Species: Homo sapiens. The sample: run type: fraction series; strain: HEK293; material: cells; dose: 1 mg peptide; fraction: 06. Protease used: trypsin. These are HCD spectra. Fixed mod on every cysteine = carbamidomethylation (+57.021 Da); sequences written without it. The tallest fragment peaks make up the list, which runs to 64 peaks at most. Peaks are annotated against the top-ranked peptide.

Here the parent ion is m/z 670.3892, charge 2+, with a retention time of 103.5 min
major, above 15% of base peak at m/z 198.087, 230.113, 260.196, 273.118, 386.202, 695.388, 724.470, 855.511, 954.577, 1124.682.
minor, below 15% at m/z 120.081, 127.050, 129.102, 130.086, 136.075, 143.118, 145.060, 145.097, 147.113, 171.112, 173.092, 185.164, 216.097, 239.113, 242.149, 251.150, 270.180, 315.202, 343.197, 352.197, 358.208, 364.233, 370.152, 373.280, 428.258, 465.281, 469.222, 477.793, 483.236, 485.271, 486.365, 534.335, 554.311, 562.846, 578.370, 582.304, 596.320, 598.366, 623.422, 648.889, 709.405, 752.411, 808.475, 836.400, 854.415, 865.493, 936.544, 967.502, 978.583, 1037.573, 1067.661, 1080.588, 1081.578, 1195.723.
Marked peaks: 129.102 y1-H2O+, 130.086 y1-NH3+, 143.118 internal-GL-CO, 145.060 b1+, 147.113 y1+, 171.112 internal-GL, 198.087 b2-H2O+, 216.097 b2+, 239.113 internal-TH, 242.149 internal-AGL, 251.150 internal-HL, 260.196 y2+, 270.180 internal-GLV, 273.118 b3+, 352.197 internal-THL, 358.208 a4+, 364.233 internal-HLI, 370.152 internal-MTH, 373.280 y3+, 386.202 b4+, 428.258 y7++, 465.281 internal-THLI, 469.222 internal-VMTH, 477.793 y8++, 483.236 internal-MTHL, 485.271 b5+, 486.365 y4+, 534.335 y9++, 562.846 y10++, 598.366 y11++, 623.422 y5+, 724.470 y6+, 836.400 b8-H2O+, 854.415 b8+, 855.511 y7+, 954.577 y8+, 967.502 b9+, 1067.661 y9+, 1080.588 b10+, 1124.682 y10+, 1195.723 y11+
Best hit: [Carbamyl]-TAGLVMTHLILK (secure, 99%)
Chemical formula: C60H106N16O16S | Calculated monoisotopic mass: 1338.7693 Da | Error: -4.1 ppm | Matched intensity: 76% | From protein: Condensin complex subunit 1 (NCAPD2, Q15021) | Precursor neutral mass: 1338.764 Da | Order not shown by the fragments: none